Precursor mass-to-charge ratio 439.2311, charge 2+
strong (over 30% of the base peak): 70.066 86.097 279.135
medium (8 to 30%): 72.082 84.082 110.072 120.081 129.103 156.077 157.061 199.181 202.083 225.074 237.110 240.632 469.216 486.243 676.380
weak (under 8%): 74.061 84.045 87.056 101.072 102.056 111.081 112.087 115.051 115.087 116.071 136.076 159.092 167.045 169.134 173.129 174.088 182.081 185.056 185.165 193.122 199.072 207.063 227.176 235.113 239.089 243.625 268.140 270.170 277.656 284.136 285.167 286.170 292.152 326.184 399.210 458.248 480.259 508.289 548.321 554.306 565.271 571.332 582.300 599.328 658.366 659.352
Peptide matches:
* SNQRLPY, probability 99%
Elemental formula: C38H60N12O12
Precursor error: +2.6 ppm
Cleavages seen: 5 of 6
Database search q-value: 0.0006
Annotated peaks: imm(P) 70.066, imm(L/I) 86.097, y(2) 279.135, b(4) 486.243, b(4)-NH3 469.216, b(2) 202.083, y(5) 676.380, a(5) 571.332, b(5) 599.328, b(2)-NH3 185.056, imm(Y) 136.076, imm(Q-NH3) 84.045, imm(Q) 101.072, y(4) 548.321, imm(N) 87.056, b(5)-NH3 582.300, b(4)-NH3^2 235.113, b(4)^2 243.625, imm(R-NH3) 112.087, y(1) 182.081, int(QR) 285.167, y(5)-NH3 659.352, a(2) 174.088, int(NQR) 399.210, a(4) 458.248

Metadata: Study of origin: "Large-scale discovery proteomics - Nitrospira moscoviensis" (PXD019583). Material from Nitrospira moscoviensis was analysed. Conditions of this sample: strain: M-1; genome: NZ_CP011801.1; material: cells; medium: NOB mineral salts medium with nitrite; setting: membrane bioreactor, steady state; extract: membrane protein fraction (DDM solubilised). The proteins were cleaved with chymotrypsin. Mass spectrometer: Q Exactive.